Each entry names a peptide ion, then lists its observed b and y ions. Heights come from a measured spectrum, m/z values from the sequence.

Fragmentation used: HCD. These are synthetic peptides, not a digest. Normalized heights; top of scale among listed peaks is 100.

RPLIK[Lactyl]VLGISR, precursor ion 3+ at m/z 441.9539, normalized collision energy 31
mz[175.119]=12 y1
mz[184.126]=1 b3^2
mz[188.121]=1 y3^2
mz[216.632]=1 y4^2
mz[254.161]=4 b2
mz[262.151]=8 y2
mz[273.174]=6 y5^2
mz[340.726]=40 b5^2
mz[367.245]=6 b3
mz[375.235]=10 y3
mz[390.261]=15 b6^2
mz[422.766]=1 y7^2
mz[432.257]=100 y4
mz[446.803]=1 b7^2
mz[475.313]=1 b8^2
mz[480.329]=19 b4
mz[545.341]=70 y5
mz[575.371]=1 b10^2
mz[644.409]=26 y6
mz[680.445]=33 b5
mz[779.514]=31 b6
mz[844.525]=3 y7
mz[892.598]=1 b7
mz[949.619]=1 b8

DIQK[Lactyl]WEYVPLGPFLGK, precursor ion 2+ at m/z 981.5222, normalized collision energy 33
mz[147.113]=3 y1
mz[204.134]=10 y2
mz[229.118]=12 b2
mz[317.218]=8 y3
mz[357.177]=19 b3
mz[464.287]=2 y4
mz[557.293]=25 b4
mz[561.340]=19 y5
mz[618.361]=35 y6
mz[731.445]=5 y7
mz[743.372]=6 b5
mz[828.498]=100 y8
mz[872.415]=6 b6
mz[927.566]=14 y9
mz[1035.478]=3 b7
mz[1090.630]=10 y10
mz[1134.547]=2 b8
mz[1219.672]=12 y11
mz[1405.751]=10 y12
mz[1605.868]=2 y13

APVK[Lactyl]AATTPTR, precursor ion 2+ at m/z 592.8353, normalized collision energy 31
mz[169.097]=64 b2
mz[175.119]=15 y1
mz[268.166]=13 b3
mz[270.163]=1 b5^2
mz[288.161]=1 y5^2
mz[373.219]=18 y3
mz[459.256]=8 y8^2
mz[468.282]=36 b4
mz[474.267]=15 y4
mz[508.790]=3 y9^2
mz[539.319]=17 b5
mz[557.317]=67 y10^2
mz[575.315]=29 y5
mz[610.356]=4 b6
mz[646.352]=56 y6
mz[711.404]=1 b7
mz[717.389]=100 y7
mz[812.451]=1 b8
mz[917.505]=68 y8
mz[1016.573]=33 y9
mz[1113.626]=2 y10

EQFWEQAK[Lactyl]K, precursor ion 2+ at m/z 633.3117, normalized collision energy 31
mz[147.113]=43 y1
mz[258.108]=75 b2
mz[338.187]=1 y5^2
mz[347.229]=53 y2
mz[405.177]=11 b3
mz[418.266]=51 y3
mz[431.227]=9 y6^2
mz[504.761]=1 y7^2
mz[546.325]=48 y4
mz[568.790]=1 y8^2
mz[591.256]=3 b4
mz[675.367]=100 y5
mz[861.446]=85 y6
mz[919.394]=1 b7
mz[1008.515]=92 y7
mz[1136.573]=1 y8

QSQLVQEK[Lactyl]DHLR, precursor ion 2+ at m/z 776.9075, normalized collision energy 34
mz[175.119]=39 y1
mz[216.098]=24 b2
mz[288.203]=11 y2
mz[344.156]=23 b3
mz[425.262]=46 y3
mz[457.241]=13 b4
mz[499.257]=4 y7^2
mz[540.289]=16 y4
mz[548.791]=8 y8^2
mz[605.333]=3 y9^2
mz[712.878]=6 y11^2
mz[740.405]=27 y5
mz[813.410]=30 b7
mz[869.448]=39 y6
mz[997.506]=100 y7
mz[1096.575]=81 y8
mz[1209.659]=42 y9
mz[1337.717]=14 y10
mz[1424.749]=6 y11

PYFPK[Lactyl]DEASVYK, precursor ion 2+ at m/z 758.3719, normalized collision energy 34
mz[147.113]=24 y1
mz[261.123]=100 b2
mz[310.176]=18 y2
mz[408.192]=13 b3
mz[409.245]=4 y3
mz[410.697]=1 b6^2
mz[496.277]=9 y4
mz[554.780]=35 y9^2
mz[567.314]=7 y5
mz[628.314]=11 y10^2
mz[696.356]=9 y6
mz[811.383]=16 y7
mz[1011.499]=12 y8
mz[1108.552]=75 y9
mz[1255.620]=26 y10
mz[1418.684]=6 y11

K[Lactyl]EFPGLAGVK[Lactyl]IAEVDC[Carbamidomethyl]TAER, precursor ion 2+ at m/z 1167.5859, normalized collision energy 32
mz[175.119]=13 y1
mz[330.166]=32 b2
mz[375.199]=10 y3
mz[477.234]=100 b3
mz[872.451]=9 b8
mz[971.520]=4 b9

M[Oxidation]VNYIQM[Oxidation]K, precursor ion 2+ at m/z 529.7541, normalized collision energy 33
mz[147.113]=44 y1
mz[247.111]=64 b2
mz[294.148]=67 y2
mz[361.154]=52 b3
mz[422.207]=41 y3
mz[456.236]=4 y7^2
mz[524.217]=22 b4
mz[535.291]=53 y4
mz[637.301]=4 b5
mz[698.354]=47 y5
mz[765.360]=2 b6
mz[812.397]=100 y6
mz[911.466]=21 y7

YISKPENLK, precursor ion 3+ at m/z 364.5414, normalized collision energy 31
mz[147.113]=12 y1
mz[252.145]=2 y4^2
mz[260.197]=2 y2
mz[277.155]=2 b2
mz[295.171]=1 b5^2
mz[300.671]=4 y5^2
mz[364.187]=100 b3
mz[374.240]=5 y3
mz[408.235]=21 y7^2
mz[464.777]=14 y8^2
mz[492.282]=1 b4
mz[503.282]=3 y4
mz[589.334]=1 b5
mz[600.335]=55 y5
mz[718.377]=1 b6
mz[728.430]=3 y6
mz[815.462]=5 y7
mz[832.420]=1 b7

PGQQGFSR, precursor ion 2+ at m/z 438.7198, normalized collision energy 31
mz[175.119]=24 y1
mz[262.151]=8 y2
mz[283.140]=31 b3
mz[297.653]=1 y5^2
mz[409.219]=4 y3
mz[411.199]=8 b4
mz[466.241]=37 y4
mz[594.299]=43 y5
mz[615.289]=1 b6
mz[702.321]=3 b7
mz[722.358]=22 y6
mz[779.379]=100 y7

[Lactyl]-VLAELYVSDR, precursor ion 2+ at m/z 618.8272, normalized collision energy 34
mz[172.097]=9 b1
mz[175.119]=55 y1
mz[285.181]=100 b2
mz[290.146]=10 y2
mz[356.218]=58 b3
mz[377.178]=32 y3
mz[441.222]=2 y7^2
mz[476.246]=39 y4
mz[485.261]=31 b4
mz[598.345]=7 b5
mz[639.310]=90 y5
mz[752.394]=77 y6
mz[881.436]=81 y7
mz[952.473]=95 y8
mz[1065.557]=16 y9

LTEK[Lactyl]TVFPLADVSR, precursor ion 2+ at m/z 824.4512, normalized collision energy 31
mz[175.119]=32 y1
mz[215.139]=16 b2
mz[262.151]=14 y2
mz[344.182]=2 b3
mz[361.219]=31 y3
mz[379.214]=13 y7^2
mz[446.245]=1 b7^2
mz[476.246]=7 y4
mz[544.298]=12 b4
mz[644.345]=11 b11^2
mz[645.345]=8 b5
mz[737.395]=3 b13^2
mz[744.414]=10 b6
mz[757.420]=99 y7
mz[891.482]=3 b7
mz[904.489]=100 y8
mz[1003.557]=51 y9
mz[1104.605]=77 y10
mz[1304.721]=10 y11
mz[1433.763]=10 y12

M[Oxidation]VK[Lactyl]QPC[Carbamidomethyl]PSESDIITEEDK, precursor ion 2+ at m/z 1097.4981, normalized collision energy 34
mz[147.113]=15 y1
mz[247.111]=14 b2
mz[391.182]=14 y3
mz[447.227]=100 b3
mz[621.273]=33 y5
mz[734.357]=18 y6
mz[1049.500]=23 y9
mz[1362.627]=56 y12

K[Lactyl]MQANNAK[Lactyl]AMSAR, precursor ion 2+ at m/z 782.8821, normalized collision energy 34
mz[175.119]=24 y1
mz[246.156]=5 y2
mz[332.164]=44 b2
mz[333.188]=26 y3
mz[368.195]=9 y6^2
mz[460.222]=36 b3
mz[464.229]=27 y4
mz[531.260]=5 b4
mz[535.266]=52 y5
mz[682.824]=3 y12^2
mz[735.382]=38 y6
mz[806.419]=40 y7
mz[830.383]=3 b7
mz[920.462]=32 y8
mz[1034.505]=82 y9
mz[1105.542]=100 y10
mz[1233.600]=98 y11
mz[1364.641]=30 y12